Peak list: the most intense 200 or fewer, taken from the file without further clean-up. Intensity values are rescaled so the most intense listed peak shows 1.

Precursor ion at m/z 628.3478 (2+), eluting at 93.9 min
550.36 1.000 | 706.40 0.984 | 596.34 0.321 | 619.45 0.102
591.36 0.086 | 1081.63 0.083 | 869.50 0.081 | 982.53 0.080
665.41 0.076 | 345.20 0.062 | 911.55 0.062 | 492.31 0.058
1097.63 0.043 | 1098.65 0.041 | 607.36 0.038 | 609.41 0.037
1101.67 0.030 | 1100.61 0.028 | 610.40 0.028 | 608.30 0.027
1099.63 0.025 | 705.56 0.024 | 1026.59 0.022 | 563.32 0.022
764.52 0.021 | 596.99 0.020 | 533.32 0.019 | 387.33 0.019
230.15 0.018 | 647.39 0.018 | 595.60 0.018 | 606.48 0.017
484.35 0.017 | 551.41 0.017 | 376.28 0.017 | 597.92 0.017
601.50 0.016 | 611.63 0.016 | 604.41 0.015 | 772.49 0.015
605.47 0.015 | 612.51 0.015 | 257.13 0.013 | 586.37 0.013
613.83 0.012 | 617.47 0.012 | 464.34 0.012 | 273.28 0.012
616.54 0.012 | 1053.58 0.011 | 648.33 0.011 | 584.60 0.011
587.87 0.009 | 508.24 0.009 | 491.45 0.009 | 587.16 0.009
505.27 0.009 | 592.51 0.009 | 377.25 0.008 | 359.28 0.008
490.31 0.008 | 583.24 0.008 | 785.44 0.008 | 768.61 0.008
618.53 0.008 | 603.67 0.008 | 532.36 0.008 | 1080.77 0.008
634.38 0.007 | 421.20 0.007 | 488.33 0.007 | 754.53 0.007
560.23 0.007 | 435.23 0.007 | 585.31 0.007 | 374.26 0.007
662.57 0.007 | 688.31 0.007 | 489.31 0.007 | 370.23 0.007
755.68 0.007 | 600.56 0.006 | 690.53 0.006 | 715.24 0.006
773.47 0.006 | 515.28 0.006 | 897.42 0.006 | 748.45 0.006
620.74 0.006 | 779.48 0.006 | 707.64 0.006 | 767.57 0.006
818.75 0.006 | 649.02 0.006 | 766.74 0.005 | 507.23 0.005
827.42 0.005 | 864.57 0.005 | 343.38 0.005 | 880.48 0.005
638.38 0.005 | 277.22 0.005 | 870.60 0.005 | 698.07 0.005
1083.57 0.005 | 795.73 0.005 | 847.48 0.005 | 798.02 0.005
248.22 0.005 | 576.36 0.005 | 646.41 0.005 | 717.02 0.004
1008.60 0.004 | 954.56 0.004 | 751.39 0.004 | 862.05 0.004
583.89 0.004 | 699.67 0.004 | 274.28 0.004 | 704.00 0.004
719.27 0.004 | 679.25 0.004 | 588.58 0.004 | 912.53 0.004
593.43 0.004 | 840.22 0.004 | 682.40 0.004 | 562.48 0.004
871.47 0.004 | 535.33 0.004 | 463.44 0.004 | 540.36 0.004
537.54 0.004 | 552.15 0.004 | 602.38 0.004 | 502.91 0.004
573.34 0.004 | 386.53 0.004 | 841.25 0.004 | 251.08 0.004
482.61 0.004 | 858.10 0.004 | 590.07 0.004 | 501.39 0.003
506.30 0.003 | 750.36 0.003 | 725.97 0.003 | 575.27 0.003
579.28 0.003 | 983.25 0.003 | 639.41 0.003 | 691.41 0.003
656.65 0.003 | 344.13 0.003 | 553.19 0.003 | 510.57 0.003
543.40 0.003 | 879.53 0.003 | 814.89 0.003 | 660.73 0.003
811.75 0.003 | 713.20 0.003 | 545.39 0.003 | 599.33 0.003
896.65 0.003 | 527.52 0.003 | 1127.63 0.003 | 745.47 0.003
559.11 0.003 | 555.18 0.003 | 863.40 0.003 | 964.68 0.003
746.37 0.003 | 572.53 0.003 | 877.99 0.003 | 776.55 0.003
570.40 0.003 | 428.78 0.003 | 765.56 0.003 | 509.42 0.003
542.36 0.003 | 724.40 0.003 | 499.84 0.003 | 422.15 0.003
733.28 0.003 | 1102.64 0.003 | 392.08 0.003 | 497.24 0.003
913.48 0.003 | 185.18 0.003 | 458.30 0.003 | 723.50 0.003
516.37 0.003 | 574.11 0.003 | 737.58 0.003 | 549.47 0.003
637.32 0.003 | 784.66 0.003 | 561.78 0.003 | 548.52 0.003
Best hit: [TMT6plex]-DFVN[Deamidated]YLVR, 99%
Precursor error: -0.1 ppm
Matched intensity: 62%
Cleavages seen: 7 of 7
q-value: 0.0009
From protein: ATP-dependent RNA helicase A (DHX9, Q08211)
Position in protein: 64-71
Observed mass: 1254.681 Da
Order taken from the database: none
Peak assignments:
ion	m/z
y4	550.36
y5	665.41
y6	764.52
y7	911.55
b1	345.20
b2	492.31
b3	591.36
b4	706.40
b5	869.50
b6	982.53
b7	1081.63
a3	563.32
prec-H2O²⁺	619.45
y4 iso1	551.41
b3 iso1	592.51
y6 iso1	765.56
b5 iso1	870.60
y7 iso1	912.53

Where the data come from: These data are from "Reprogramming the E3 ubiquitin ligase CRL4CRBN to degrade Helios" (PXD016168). The sample originates from Homo sapiens. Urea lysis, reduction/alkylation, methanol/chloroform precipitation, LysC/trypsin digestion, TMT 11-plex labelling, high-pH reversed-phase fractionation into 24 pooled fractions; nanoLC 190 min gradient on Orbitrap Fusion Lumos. Experimental condition: run type: fraction series; strain: Jurkat; material: cells; health: T-cell acute lymphoblastic leukemia cell line; time: 4 hours; tmt channels: vehicle (DMSO) x3, ALV1 1 µM, ALV2 1 µM; fraction: 8. Proteins were cut into peptides with trypsin. Acquired on Orbitrap Fusion Lumos with CID. Fragment masses are of low resolution, good to about 0.5 m/z.